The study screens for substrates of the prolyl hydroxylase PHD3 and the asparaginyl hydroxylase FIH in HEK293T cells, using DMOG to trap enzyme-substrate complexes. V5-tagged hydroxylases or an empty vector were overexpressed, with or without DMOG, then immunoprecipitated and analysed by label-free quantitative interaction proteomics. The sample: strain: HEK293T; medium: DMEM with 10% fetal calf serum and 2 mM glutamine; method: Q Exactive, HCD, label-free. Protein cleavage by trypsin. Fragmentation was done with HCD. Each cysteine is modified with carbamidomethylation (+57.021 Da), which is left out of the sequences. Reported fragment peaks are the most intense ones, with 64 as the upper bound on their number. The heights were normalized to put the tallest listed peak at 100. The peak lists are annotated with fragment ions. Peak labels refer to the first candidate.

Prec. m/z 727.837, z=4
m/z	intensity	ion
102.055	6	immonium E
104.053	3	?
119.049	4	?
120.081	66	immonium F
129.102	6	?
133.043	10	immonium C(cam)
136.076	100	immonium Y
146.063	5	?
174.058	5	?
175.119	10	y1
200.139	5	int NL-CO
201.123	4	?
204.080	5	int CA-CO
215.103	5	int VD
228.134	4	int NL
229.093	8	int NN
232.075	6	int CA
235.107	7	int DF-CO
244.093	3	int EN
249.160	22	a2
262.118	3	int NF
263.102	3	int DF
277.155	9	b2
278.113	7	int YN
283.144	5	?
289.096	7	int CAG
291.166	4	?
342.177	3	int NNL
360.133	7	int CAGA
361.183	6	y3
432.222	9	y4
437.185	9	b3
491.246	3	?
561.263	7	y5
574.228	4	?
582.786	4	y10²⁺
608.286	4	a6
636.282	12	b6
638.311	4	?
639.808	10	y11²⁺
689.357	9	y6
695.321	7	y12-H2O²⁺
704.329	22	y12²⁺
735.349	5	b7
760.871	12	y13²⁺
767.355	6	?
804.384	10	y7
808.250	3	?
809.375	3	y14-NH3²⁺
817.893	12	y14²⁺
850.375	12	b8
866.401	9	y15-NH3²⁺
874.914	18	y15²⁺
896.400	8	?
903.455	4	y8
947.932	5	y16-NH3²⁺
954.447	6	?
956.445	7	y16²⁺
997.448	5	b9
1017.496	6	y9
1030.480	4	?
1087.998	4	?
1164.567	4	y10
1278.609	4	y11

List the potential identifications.
#1 YLCAGAVDFYNNLENFNVDKEAGER (high)